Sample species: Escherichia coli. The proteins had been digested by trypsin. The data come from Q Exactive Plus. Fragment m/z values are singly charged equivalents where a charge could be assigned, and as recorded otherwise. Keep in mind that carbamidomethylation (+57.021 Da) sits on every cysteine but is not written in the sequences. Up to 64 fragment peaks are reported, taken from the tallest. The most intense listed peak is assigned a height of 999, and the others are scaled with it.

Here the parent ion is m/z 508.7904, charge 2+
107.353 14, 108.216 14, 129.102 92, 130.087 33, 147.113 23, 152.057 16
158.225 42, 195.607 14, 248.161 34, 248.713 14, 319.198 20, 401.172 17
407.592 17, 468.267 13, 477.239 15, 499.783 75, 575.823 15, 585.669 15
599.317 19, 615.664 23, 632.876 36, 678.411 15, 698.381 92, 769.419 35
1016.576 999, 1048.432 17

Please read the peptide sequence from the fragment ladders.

With a charge of 2+, the precursor at m/z 508.7904 amounts to 1015.566 Da as a neutral molecule.

y series (read from the C-terminus; start 19.018, water plus a proton):
y1 147.113: +128.095 = K
y2 248.161: +101.048 = T
y3 319.198: +71.037 = A
MH+ minus the last y ion: 697.38 = a gap that this step does not resolve

b ladder, read from the N-terminal end, beginning with a proton (1.007):
b ion 401.172: +400.165 = a gap that this step does not resolve
b ion 599.317: +198.145 = maybe V + V
b ion 698.381: +99.064 = V
b ion 769.419: +71.038 = A
Remainder from the last b ion to MH+ minus water: 229.14 = a gap (could be K + T, in either order)

What the steps support is {400.165}{198.145}VATK; they leave the rest open.

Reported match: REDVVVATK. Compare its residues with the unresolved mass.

400.165 Da is RED, whose residues add up to 400.171.
198.145 Da is VV, whose residues add up to 198.137.
Peptide mass: 1015.566 Da (calculated).

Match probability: 99%
Peak labels:
129.102  y1-H2O
130.087  y1-NH3
147.113  y1
248.161  y2
319.198  y3
401.172  b3
499.783  parent-H2O 2+
599.317  b5
698.381  b6
769.419  b7
1016.576  parent